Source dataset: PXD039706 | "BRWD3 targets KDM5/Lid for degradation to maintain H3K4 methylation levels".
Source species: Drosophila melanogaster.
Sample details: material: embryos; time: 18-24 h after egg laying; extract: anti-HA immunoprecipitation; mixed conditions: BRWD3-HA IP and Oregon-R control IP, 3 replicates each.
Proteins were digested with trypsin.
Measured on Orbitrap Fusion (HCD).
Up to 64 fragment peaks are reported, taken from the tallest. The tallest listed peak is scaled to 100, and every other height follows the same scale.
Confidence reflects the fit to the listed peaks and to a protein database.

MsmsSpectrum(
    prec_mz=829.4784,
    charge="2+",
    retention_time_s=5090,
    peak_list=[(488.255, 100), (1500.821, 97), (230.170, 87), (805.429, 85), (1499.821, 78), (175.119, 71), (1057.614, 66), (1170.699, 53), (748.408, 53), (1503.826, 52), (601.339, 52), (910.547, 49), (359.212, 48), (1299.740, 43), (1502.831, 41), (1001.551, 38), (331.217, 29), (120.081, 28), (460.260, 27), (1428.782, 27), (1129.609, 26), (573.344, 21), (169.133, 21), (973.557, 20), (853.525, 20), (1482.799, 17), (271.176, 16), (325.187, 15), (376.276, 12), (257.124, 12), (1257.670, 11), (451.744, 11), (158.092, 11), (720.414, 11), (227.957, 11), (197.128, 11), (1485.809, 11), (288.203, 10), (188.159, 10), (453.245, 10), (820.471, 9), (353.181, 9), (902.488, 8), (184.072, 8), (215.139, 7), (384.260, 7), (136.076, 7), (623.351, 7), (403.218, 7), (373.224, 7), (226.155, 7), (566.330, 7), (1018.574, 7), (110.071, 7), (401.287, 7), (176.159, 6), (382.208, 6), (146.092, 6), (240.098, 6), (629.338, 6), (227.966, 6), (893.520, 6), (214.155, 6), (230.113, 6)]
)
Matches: {"(+229.16)-EEIFGPVQQLIR": "99%"}
Precursor mass error: +1.2 ppm
Matched intensity: 69%
Order taken from the database: none
Annotation:
immonium F: 120.081
y1-NH3: 158.092
int(PV-CO): 169.133
y1: 175.119
int(PV): 197.128
whole tag: 230.170
int(QQ): 257.124
y2-NH3: 271.176
y2: 288.203
int(PVQ): 325.187
a1: 331.217
b1: 359.212
int(GPVQ): 382.208
y3-NH3: 384.260
y3: 401.287
int(PVQQ): 453.245
a2: 460.260
b2: 488.255
int(PVQQL): 566.330
a3: 573.344
b3: 601.339
a4: 720.414
b4: 748.408
b5: 805.429
parent-H2O++: 820.471
y7: 853.525
y8-NH3: 893.520
b6: 902.488
y8: 910.547
a7: 973.557
b7: 1001.551
y9: 1057.614
b8: 1129.609
y10: 1170.699
b9: 1257.670
y11: 1299.740